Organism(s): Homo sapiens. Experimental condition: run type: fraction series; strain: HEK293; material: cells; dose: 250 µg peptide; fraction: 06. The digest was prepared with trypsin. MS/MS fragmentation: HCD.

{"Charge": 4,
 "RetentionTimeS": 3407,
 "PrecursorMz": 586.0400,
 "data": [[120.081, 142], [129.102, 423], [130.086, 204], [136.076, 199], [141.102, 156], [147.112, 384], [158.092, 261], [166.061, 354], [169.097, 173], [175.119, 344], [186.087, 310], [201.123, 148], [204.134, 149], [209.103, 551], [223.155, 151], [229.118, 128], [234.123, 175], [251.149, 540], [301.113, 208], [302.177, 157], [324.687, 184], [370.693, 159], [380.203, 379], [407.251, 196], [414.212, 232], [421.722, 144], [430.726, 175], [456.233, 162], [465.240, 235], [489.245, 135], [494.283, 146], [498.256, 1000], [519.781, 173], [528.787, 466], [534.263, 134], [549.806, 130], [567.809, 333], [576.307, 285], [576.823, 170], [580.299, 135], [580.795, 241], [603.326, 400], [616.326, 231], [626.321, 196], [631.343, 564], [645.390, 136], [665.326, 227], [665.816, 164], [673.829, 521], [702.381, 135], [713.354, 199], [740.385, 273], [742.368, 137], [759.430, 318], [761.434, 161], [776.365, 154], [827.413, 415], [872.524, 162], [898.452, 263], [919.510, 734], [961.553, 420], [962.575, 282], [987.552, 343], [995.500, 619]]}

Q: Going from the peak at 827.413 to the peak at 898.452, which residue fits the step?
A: The two peaks differ by 71.039; this matches alanine (A), residue mass 71.037.

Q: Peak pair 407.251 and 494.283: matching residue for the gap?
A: A residue mass of 87.032, that of serine (S), matches the observed gap of 87.032.

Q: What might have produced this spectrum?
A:
1) RHISHQTSVNADPASHEIWR	0.99

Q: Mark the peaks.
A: int(PA-CO) 141.102; y1-NH3 158.092; int(PA) 169.097; y1 175.119; int(NA) 186.087; int(IS) 201.123; int(HI-CO) 223.155; int(HI) 251.149; int(NAD) 301.113; y5++ 370.693; b6++ 380.203; b3 407.251; y6++ 414.212; b7-H2O++ 421.722; b7++ 430.726; b8-H2O++ 465.240; y8-H2O++ 489.245; b4 494.283; y8++ 498.256; b10++ 580.795; y4 603.326; b5 631.343; b12-NH3++ 665.326; b12++ 673.829; b13-H2O++ 713.354; y5 740.385; b6-NH3 742.368; y6 827.413; y7 898.452; y8 995.500

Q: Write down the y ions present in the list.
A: y1, y4, y5, y6, y7 and y8.

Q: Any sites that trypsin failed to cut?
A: Missed after R1; count 1.